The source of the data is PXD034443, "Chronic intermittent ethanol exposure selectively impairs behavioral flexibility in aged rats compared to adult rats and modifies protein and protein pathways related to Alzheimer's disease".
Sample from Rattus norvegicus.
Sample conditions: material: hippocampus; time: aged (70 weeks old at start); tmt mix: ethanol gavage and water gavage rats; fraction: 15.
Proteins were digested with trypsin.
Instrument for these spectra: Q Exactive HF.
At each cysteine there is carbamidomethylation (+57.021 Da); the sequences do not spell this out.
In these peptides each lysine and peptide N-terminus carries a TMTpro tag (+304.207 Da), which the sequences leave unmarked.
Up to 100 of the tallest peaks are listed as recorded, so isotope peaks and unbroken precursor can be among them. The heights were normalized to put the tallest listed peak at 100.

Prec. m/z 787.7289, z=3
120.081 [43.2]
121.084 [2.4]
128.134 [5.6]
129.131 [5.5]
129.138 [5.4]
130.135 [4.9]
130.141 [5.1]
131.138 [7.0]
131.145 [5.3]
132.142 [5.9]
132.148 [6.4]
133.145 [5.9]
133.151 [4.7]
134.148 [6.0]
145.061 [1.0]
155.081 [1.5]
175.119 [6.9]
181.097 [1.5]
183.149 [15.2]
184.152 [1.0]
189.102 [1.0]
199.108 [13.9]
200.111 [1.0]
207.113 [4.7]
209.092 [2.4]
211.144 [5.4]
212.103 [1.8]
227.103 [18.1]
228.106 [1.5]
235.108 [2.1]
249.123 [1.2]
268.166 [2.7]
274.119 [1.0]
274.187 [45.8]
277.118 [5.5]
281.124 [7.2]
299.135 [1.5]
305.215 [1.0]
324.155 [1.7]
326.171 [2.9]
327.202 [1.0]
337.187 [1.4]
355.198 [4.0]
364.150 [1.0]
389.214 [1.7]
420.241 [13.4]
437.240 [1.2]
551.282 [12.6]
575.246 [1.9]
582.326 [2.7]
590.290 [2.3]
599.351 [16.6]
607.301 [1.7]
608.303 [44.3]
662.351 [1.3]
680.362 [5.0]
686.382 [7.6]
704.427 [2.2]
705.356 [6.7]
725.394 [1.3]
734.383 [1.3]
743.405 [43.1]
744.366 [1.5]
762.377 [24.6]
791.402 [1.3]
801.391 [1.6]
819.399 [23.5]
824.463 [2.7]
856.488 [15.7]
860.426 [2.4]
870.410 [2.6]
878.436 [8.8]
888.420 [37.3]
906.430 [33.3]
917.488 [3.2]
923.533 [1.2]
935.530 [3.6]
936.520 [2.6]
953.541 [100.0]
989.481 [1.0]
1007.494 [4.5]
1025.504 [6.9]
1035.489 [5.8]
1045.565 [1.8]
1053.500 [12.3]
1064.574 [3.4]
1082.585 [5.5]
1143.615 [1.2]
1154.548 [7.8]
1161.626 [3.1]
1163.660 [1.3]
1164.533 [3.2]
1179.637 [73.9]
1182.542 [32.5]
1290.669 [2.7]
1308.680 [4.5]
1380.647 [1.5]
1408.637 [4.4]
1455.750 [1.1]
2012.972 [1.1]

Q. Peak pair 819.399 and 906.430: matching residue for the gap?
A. Measured gap 87.031 versus residue mass 87.032: a match to serine (S).

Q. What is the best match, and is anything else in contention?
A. DMGPGGSFEPEPLGSPLDVR, very strong

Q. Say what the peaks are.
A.
175.119: y1
274.187: y2
389.214: y3
599.351: y5
686.382: y6
743.405: y7
856.488: y8
953.541: y9
1082.585: y10
1179.637: y11
1308.680: y12
1455.750: y13
420.241: b1
551.282: b2
608.303: b3
705.356: b4
762.377: b5
819.399: b6
906.430: b7
1053.500: b8
1182.542: b9
1408.637: b11
582.326: y5-NH3
725.394: y7-H2O
935.530: y9-H2O
936.520: y9-NH3
1064.574: y10-H2O
1161.626: y11-H2O
1290.669: y12-H2O
791.402: y15-H2O^2
590.290: b3-H2O
744.366: b5-H2O
801.391: b6-H2O
888.420: b7-H2O
1035.489: b8-H2O
1164.533: b9-H2O
734.383: a5
878.436: a7
1025.504: a8
1154.548: a9
1380.647: a11
145.061: internal GS
155.081: internal GP
183.149: internal PL-CO
199.108: internal EP-CO
207.113: internal SF-CO
209.092: internal EP-H2O
211.144: internal PL
212.103: internal GPG
227.103: internal EP
235.108: internal SF
249.123: internal FE-CO
268.166: internal PLG
277.118: internal FE
299.135: internal PGGS
324.155: internal PEP
326.171: internal PLD
355.198: internal PLGS
364.150: internal SFE
437.240: internal PEPL
575.246: internal PGGSFE
120.081: imm F
305.215: cleaved tag
128.134: reporter ion
129.131: reporter ion
129.138: reporter ion
130.135: reporter ion
130.141: reporter ion
131.138: reporter ion
131.145: reporter ion
132.142: reporter ion
132.148: reporter ion
133.145: reporter ion
133.151: reporter ion
134.148: reporter ion
121.084: imm F+i
184.152: internal PL-CO+i
200.111: internal EP-CO+i
228.106: internal EP+i

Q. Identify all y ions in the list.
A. y1, y2, y3, y5, y6, y7, y8, y9, y10, y11, y12 and y13.

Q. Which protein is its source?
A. Kelch repeat and BTB domain containing 11 (Kbtbd11, D4A5J1), residues 592 to 611.

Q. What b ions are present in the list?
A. b1, b2, b3, b4, b5, b6, b7, b8, b9 and b11.